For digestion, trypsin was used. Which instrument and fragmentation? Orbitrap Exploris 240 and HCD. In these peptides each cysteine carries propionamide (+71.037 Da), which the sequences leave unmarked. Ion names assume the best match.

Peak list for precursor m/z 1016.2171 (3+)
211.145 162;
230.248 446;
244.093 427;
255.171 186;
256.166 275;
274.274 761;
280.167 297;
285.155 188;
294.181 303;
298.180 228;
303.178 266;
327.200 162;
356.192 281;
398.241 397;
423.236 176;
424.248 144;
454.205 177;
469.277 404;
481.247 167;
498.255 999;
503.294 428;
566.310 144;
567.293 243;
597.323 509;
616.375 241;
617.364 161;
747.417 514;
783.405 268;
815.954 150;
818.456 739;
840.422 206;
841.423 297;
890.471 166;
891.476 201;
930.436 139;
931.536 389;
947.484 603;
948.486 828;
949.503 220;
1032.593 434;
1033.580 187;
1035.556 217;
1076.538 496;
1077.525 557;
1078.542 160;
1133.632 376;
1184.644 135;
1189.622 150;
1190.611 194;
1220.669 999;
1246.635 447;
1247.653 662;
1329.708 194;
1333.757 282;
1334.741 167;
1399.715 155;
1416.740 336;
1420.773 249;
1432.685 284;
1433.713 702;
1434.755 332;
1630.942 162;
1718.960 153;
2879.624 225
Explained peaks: [(303.178, "y3 +GAR"), (503.294, "y5 +SL"), (616.375, "y6 +I"), (747.417, "y7 +M"), (818.456, "y8 +A"), (931.536, "y9 +L"), (1032.593, "y10 +T"), (1133.632, "y11 +T"), (1220.669, "y12 +S"), (1333.757, "y13 +I"), (1420.773, "y14 +S"), (1630.942, "y16 +PL"), (815.954, "y16 2+"), (256.166, "b3 +ALA"), (327.200, "b4 +A"), (398.241, "b5 +A"), (469.277, "b6 +A"), (1035.556, "b11"), (1329.708, "b13 +FF"), (1416.740, "b14 +S"), (1399.715, "b14-NH3"), (285.155, "int. AAAA"), (356.192, "int. QNI"), (454.205, "int. PNQN"), (567.293, "int. PNQNI")]
Candidate: ALAAAAPNQNIFFSPLSISTTLAMISLGAR
Match confidence: 0.99
Mods: none; Calculated monoisotopic mass: 3045.6321 Da; Error: -0.9 ppm; Explained intensity: 39%; Bonds covered: 18 of 29; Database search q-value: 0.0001; Neutral mass: 3045.629 Da